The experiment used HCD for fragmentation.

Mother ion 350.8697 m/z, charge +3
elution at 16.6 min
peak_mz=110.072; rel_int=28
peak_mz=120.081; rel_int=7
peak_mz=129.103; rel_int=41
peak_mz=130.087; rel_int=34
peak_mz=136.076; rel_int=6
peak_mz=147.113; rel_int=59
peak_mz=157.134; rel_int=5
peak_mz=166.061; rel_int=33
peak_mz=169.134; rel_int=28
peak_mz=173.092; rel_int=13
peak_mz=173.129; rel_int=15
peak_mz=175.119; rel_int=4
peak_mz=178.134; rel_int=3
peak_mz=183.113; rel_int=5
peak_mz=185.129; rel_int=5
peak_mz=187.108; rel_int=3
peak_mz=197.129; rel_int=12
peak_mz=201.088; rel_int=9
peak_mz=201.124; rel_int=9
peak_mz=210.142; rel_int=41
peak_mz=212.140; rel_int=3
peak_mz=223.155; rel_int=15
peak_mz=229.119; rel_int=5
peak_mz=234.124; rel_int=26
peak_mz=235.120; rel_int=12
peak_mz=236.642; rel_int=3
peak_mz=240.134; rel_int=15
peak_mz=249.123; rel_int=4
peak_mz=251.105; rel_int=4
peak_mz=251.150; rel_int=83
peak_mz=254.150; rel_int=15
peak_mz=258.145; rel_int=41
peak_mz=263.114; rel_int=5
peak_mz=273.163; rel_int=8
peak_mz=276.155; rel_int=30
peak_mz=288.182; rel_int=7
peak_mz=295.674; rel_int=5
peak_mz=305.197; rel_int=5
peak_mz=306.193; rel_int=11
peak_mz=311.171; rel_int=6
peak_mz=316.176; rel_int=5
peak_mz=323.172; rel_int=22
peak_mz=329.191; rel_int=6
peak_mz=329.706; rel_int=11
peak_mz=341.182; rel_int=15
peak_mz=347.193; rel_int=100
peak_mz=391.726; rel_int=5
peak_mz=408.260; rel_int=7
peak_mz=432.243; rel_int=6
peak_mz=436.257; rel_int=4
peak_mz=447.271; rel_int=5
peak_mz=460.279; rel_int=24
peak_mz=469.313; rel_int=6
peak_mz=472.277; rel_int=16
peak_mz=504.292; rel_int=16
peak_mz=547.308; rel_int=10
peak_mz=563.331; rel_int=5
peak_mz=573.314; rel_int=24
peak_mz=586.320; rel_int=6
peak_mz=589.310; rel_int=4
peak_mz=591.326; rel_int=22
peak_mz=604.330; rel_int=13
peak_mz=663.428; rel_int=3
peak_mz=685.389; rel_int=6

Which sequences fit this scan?
IHPVGSLAEK
Certainty: firm

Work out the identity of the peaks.
110.072 (imm(H)), 129.103 (y1-H2O), 130.087 (y1-NH3), 147.113 (y1), 157.134 (internal-LA-CO), 169.134 (internal-PV-CO), 173.092 (internal-AE-CO), 173.129 (internal-SL-CO), 183.113 (internal-SL-H2O), 185.129 (internal-LA), 197.129 (internal-PV), 201.088 (internal-AE), 201.124 (internal-SL), 223.155 (a2), 235.120 (internal-HP), 251.150 (b2), 254.150 (internal-PVG), 258.145 (y2-H2O), 276.155 (y2), 341.182 (internal-PVGS), 347.193 (y3), 391.726 (y8-H2O++), 447.271 (b4), 460.279 (y4), 504.292 (b5), 547.308 (y5), 563.331 (a6), 573.314 (b6-H2O), 586.320 (y6-H2O), 591.326 (b6), 604.330 (y6), 685.389 (y7-H2O)